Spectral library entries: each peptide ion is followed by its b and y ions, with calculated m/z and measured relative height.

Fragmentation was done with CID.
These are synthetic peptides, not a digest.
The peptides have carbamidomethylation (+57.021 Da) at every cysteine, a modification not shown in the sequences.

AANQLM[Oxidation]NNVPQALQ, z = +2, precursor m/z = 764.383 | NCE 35
260.1605=30 y2+;
331.1976=20 y3+;
385.1830=10 b4+;
498.2671=30 b5+;
556.3090=1000 y5+;
645.3025=720 b6+;
655.3774=110 y6+;
873.3883=70 b8+;
883.4632=260 y8+;
972.4567=820 b9+;
1030.4987=40 y9+;
1069.5095=10 b10+;
1143.5826=20 y10+;
1197.5681=60 b11+;
1268.6052=90 b12+;
1271.6412=10 y11+;
1381.6892=160 b13+

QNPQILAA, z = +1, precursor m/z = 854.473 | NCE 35
340.1616=30 b3+;
468.2201=50 b4+;
581.3042=340 b5+;
612.3715=560 y6+;
694.3882=740 b6+;
765.4254=1000 b7+

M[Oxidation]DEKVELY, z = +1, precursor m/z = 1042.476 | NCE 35
392.1122=110 b3+;
520.2072=100 b4+;
619.2756=340 b5+;
651.3712=60 y5+;
748.3182=330 b6+;
780.4138=260 y6+;
861.4022=1000 b7+

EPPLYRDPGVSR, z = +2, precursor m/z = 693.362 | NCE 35
515.2936=750 y5+;
580.3146=30 y10++;
628.8409=1000 y11++;
630.3206=190 y6+;
871.4308=450 b7+

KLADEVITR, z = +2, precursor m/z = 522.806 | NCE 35
175.1190=26 y1+;
242.1863=79 b2+;
244.6632=26 y4++;
276.1666=53 y2+;
313.2234=39 b3+;
389.2507=105 y3+;
428.2504=250 b4+;
435.7502=53 b8++;
458.7585=26 y8++;
488.3191=158 y4+;
557.2930=26 b5+;
617.3617=460 y5+;
656.3614=39 b6+;
732.3887=263 y6+;
769.4454=53 b7+;
803.4258=1000 y7+;
870.4931=26 b8+;
916.5098=737 y8+